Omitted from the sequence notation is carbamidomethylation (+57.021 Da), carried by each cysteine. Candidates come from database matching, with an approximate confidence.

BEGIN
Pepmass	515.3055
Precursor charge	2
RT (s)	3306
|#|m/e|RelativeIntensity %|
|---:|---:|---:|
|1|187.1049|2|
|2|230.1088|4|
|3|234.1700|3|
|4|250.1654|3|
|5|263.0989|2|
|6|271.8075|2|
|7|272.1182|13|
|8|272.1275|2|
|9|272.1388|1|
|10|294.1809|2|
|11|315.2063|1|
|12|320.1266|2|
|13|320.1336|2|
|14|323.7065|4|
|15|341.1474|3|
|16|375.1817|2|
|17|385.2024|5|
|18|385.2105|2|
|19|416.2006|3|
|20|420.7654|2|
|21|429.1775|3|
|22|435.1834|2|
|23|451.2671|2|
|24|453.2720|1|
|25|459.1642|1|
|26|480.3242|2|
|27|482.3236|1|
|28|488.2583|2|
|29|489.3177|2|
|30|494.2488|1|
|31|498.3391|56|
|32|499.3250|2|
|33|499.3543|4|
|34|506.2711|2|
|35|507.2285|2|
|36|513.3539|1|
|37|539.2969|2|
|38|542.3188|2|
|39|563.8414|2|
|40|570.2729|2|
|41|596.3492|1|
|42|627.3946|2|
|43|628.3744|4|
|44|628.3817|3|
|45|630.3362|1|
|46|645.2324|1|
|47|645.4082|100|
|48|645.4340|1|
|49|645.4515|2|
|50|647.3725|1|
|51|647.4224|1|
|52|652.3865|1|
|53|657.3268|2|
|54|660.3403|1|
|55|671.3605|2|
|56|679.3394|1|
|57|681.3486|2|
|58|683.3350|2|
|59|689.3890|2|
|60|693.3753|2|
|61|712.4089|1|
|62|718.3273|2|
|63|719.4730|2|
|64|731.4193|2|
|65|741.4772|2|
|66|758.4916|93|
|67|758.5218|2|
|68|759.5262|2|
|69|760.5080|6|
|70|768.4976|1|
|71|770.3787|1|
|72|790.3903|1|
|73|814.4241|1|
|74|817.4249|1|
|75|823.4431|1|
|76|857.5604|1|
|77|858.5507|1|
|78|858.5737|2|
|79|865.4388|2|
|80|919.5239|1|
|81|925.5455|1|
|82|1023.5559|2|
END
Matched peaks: b3 272.1275, b4 385.2105, y4 498.3391, y5-NH3 628.3817, y5 645.4082, y6 758.4916, y7 857.5604
ID: DGVIFPIIR (95%)
Chemical formula: C49H80N12O12
Theoretical neutral mass: 1028.6019 Da
Precursor error: -5.3 ppm
Cleavages seen: 4 of 8
From protein: Zinc-ribbon domain-containing protein (NEF87_003726, A0ABY6HV97)
Location: 742-750
Taxon: Candidatus Lokiarchaeum
Stretches of unproven order: D1-G2, P6-R9

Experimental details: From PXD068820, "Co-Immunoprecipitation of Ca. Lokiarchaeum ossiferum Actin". Organism of origin: Candidatus Lokiarchaeum ossiferum. The sample: material: formaldehyde-crosslinked cell lysate; treatment: anti-Lokiactin antibody pull-down; extract: immunoprecipitation, on-bead digest. Cleavage enzyme: trypsin. The mass spectrometer used for acquisition was timsTOF HT.